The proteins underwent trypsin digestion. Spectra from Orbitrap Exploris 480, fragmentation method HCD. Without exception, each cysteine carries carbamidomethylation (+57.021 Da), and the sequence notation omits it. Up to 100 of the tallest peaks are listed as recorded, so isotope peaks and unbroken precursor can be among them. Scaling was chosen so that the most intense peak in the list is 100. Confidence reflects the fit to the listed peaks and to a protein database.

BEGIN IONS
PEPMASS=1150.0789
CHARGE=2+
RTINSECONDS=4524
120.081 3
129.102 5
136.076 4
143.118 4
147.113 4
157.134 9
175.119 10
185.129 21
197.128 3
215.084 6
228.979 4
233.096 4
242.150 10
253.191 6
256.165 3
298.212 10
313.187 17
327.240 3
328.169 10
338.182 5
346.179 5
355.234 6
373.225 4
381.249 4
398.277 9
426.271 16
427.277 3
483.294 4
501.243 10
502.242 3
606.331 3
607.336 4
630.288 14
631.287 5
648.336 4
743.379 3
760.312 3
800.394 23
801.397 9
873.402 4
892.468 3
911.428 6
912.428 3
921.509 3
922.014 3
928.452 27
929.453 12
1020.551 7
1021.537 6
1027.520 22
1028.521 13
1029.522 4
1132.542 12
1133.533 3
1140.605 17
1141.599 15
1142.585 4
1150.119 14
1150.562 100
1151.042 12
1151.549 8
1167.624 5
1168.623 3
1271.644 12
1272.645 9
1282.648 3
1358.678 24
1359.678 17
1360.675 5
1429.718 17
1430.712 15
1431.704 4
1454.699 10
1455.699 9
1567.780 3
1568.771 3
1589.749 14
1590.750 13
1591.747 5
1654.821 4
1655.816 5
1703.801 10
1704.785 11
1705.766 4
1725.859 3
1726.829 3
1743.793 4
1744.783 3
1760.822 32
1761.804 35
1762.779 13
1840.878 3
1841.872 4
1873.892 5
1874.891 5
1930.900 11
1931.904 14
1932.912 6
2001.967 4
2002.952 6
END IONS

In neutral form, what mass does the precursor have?
2298.143 Da [(m/z − 1.00728) × 2].

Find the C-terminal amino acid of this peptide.
The residue is arginine (R).

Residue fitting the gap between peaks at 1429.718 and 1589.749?
Delta = 160.031; match: cysteine (C) with carbamidomethylation (residue mass 160.031).

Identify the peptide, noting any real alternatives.
IAIAGLGNCASMLVQGIEYYR - 99%

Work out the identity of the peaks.
imm(Y) = 136.08, a2 = 157.13, y1 = 175.12, b2 = 185.13, int. IAG = 242.15, int. AIA = 256.17, b3 = 298.21, int. AIAG = 313.19, y2 = 338.18, int. IAGL = 355.23, a5 = 398.28, b5 = 426.27, b5 13C = 427.28, y3 = 501.24, y3 13C = 502.24, y4 = 630.29, y4 13C = 631.29, y5 = 743.38, y6 = 800.39, y6 13C = 801.40, y7-NH3 = 911.43, y7-NH3 13C = 912.43, y7 = 928.45, y7 13C = 929.45, y8 = 1027.52, y8 13C = 1028.52, y8 13C2 = 1029.52, y9 = 1140.61, y9 13C = 1141.60, y10 = 1271.64, y10 13C = 1272.65, y11 = 1358.68, y11 13C = 1359.68, y11 13C2 = 1360.68, y12 = 1429.72, y12 13C = 1430.71, y12 13C2 = 1431.70, y13 = 1589.75, y13 13C = 1590.75, y13 13C2 = 1591.75, y14 = 1703.80, y15-NH3 = 1743.79, y15-NH3 13C = 1744.78, y15 = 1760.82, y16 = 1873.89, y16 13C = 1874.89, y17 = 1930.90, y17 13C = 1931.90, y17 13C2 = 1932.91, y18 = 2001.97

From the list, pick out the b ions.
b2, b3 and b5.

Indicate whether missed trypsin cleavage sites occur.
No site was missed.